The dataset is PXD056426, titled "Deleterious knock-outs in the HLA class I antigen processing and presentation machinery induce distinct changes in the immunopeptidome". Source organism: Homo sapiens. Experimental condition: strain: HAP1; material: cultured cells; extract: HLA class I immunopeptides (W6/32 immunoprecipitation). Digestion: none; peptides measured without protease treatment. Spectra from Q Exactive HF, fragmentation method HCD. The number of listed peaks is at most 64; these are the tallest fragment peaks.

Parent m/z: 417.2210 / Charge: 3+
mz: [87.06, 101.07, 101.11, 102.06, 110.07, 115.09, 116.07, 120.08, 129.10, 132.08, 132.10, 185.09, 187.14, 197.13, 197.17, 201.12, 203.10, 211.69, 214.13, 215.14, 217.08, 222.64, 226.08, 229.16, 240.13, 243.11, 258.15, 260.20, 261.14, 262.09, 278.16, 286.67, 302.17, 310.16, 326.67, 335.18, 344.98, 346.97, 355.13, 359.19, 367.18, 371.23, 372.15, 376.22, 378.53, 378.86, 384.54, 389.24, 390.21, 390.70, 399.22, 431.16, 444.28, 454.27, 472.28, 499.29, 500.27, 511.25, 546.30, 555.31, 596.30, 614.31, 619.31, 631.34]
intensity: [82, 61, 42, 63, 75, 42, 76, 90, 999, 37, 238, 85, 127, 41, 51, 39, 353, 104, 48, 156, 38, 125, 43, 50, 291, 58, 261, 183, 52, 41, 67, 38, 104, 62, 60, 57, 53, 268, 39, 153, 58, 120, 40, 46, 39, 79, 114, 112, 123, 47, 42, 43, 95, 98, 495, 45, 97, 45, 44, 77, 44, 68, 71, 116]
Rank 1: KETIM(ox)NQEKL
Probability correct: 99%
Modifications: oxidation on M5 | Calculated monoisotopic mass: 1248.6384 Da | Bond coverage: 8 of 9 | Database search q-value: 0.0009 | Precursor neutral mass: 1248.641 Da | Residues the ladder does not order: K1-E2
Peaks accounted for: y1 = 132.10, y2 = 260.20, y3 = 389.24, y5 = 631.34, b2 = 258.15, b3 = 359.19, b4 = 472.28, b5 = 619.31, b5++ = 310.16, b6++ = 367.18, y3-H2O = 371.23, y4-H2O = 499.29, y4-NH3 = 500.27, y5-NH3 = 614.31, b2-H2O = 240.13, b4-H2O = 454.27, b5-CH4SO = 555.31, a1 = 101.11, a4 = 444.28, internal-NQE = 372.15, immonium N = 87.06, immonium Q = 101.07, immonium E = 102.06